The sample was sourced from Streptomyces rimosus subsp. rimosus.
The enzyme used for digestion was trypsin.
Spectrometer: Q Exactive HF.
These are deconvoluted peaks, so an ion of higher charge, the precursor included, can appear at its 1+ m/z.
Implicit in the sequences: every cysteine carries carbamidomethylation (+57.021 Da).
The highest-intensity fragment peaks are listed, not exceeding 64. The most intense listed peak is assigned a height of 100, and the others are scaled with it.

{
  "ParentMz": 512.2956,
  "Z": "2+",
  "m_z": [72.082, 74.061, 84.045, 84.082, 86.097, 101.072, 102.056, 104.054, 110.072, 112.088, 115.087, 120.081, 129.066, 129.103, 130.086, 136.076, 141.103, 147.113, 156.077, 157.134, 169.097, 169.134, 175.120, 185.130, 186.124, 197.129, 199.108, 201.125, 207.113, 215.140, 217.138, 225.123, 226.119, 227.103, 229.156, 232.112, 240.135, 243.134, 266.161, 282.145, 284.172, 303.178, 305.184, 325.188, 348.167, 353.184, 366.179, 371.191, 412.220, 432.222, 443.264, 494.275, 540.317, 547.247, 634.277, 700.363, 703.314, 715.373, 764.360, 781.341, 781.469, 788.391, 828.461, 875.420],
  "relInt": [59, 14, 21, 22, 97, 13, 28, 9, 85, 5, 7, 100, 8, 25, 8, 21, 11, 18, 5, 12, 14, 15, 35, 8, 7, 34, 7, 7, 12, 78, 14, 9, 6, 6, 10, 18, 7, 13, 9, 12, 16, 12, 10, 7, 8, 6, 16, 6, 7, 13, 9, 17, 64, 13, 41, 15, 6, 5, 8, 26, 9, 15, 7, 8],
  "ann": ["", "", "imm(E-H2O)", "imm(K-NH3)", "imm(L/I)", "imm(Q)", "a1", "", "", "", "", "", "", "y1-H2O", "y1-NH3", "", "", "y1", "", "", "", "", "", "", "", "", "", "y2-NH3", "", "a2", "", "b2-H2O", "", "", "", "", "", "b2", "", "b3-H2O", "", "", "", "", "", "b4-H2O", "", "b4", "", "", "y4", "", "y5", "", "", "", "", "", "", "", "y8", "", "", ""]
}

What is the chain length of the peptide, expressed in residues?
10 residues long.

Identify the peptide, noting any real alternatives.
EIGALPPQAK (confidence 99%)

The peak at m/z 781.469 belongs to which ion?
The peak at m/z 781.469 belongs to y8, i.e. the last 8 residues (GALPPQAK), charge 1+.

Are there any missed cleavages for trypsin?
No, none.